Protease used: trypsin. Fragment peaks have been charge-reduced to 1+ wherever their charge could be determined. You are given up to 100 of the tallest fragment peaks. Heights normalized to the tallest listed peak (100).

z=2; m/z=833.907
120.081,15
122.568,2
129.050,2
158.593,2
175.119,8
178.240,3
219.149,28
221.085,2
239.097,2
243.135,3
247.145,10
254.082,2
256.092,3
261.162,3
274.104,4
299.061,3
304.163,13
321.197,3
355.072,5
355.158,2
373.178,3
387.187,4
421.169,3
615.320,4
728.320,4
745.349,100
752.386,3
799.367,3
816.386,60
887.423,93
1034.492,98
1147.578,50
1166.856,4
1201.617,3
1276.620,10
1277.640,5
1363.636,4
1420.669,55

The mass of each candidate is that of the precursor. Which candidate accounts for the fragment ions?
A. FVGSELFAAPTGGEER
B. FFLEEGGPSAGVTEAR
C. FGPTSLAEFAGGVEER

(A)

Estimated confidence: 99%
Assignments: y(1) 175.119, y(7) 745.349, y(8) 816.386, y(9) 887.423, y(10) 1034.492, y(11) 1147.578, y(12) 1276.620, y(14) 1420.669, b(2) 247.145, b(3) 304.163, y(7)-NH3 728.320, y(8)-NH3 799.367, b(6)-H2O 615.320, a(2) 219.149, internal EL 243.135, internal GSE-H2O 256.092, internal LF 261.162, internal GSE 274.104, internal GSEL 387.187, F immonium 120.081